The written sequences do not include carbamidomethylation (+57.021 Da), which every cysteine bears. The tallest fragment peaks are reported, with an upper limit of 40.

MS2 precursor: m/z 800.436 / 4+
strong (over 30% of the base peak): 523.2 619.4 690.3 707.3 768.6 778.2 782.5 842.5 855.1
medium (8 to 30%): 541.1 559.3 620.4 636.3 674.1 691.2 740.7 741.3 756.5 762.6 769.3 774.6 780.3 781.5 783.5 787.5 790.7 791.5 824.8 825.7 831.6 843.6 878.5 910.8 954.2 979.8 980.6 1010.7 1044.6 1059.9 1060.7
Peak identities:
619.4 y5+
620.4 y5+ 13C
690.3 y6+
691.2 y6+ 13C
768.6 y14++
791.5 y7+
878.5 y8+
954.2 b18++
1010.7 b19++
Proposed peptides:
1. LDGVNVLLRPVSAESLENLVTTSTAPFISR [0.90]
PTMs: none
Monoisotopic mass: 3197.7296 Da
Explained intensity: 32%
Cleavages seen: 7 of 29
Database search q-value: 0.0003
Residues the ladder does not order: L1-L16, E17-N18, V20-T22, P26-R30

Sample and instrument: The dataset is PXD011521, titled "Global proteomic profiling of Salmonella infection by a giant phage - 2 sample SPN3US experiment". Proteolysis: trypsin. The instrument was LTQ Orbitrap Velos. Expect fragment mass errors of up to 0.5 m/z.